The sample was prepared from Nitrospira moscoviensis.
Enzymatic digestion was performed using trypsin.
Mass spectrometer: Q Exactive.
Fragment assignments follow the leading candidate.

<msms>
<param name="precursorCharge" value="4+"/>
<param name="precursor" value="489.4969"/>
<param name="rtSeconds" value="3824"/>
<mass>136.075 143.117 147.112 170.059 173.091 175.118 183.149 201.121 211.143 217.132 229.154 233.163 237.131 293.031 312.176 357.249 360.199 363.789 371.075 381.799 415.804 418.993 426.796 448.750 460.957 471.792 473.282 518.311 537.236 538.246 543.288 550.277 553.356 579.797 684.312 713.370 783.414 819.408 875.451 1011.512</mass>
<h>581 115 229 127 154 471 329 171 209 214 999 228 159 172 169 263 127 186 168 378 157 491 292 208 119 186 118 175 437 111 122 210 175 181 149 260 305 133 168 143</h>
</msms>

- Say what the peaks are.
  175.12 → y1+
237.13 → b2+
312.18 → y2+
448.75 → y7++
537.24 → b5+
553.36 → y4+
579.80 → y9++
684.31 → b6+
783.41 → y6+
1011.51 → y8+

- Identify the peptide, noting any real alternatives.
  1) HVDNAFLFDIDDLKHR - secure